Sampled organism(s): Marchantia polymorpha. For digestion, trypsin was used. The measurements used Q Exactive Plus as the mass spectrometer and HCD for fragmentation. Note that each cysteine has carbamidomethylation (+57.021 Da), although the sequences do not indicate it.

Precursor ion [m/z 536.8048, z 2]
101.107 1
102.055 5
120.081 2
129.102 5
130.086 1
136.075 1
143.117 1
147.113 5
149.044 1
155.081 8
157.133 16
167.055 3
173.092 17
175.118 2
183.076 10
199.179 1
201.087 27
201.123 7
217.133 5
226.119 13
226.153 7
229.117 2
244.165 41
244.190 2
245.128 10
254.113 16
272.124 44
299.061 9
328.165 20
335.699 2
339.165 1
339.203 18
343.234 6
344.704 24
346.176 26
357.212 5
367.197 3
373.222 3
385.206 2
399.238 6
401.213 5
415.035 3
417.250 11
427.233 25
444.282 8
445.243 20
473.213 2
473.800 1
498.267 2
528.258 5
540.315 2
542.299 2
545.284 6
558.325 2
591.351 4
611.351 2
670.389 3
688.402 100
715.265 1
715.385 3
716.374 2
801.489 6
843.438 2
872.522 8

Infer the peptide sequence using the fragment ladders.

The precursor ion at m/z 536.8048 carries charge 2+, so its neutral mass is 1071.595 Da.

y fragments, read from the C-terminus, starting with one water and one proton (19.018):
y1 147.113: +128.095 = K
y2 244.165: +97.052 = P
y3 343.234: +99.069 = V
y4 444.282: +101.048 = T
y5 591.351: +147.069 = F
y6 688.402: +97.051 = P
y7 801.489: +113.087 = L/I
y8 872.522: +71.033 = A
Last y ion to whole peptide (MH+): 200.08 = maybe A + E; order not shown

The b series is read from the N-terminus and starts from a proton (1.007):
b2 201.087: +200.080 = maybe A + E; order not shown
b3 272.124: +71.037 = A
b4 385.206: +113.082 = L/I

Sequence with mass gaps: [gap 200.080]ALPFTVPK. Leu and Ile weigh the same, so both are written L.

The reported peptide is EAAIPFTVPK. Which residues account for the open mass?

200.080 Da is EA, whose residues add up to 200.080.
The whole peptide comes to 1071.596 Da, against 1071.595 measured.

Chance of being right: 0.99
Marked peaks:
m/z 101.107: imm(K)
m/z 102.055: a1
m/z 120.081: imm(F)
m/z 129.102: y1-H2O
m/z 130.086: y1-NH3
m/z 147.113: y1
m/z 173.092: a2
m/z 183.076: b2-H2O
m/z 201.087: b2
m/z 201.123: int. TV
m/z 217.133: int. PF-CO
m/z 226.153: y2-H2O
m/z 244.165: y2
m/z 245.128: int. PF
m/z 254.113: b3-H2O
m/z 272.124: b3
m/z 328.165: int. PFT-H2O
m/z 335.699: y6-H2O++
m/z 343.234: y3
m/z 344.704: y6++
m/z 346.176: int. PFT
m/z 357.212: a4
m/z 367.197: b4-H2O
m/z 385.206: b4
m/z 444.282: y4
m/z 445.243: int. PFTV
m/z 542.299: int. PFTVP
m/z 591.351: y5
m/z 670.389: y6-H2O
m/z 688.402: y6
m/z 801.489: y7
m/z 872.522: y8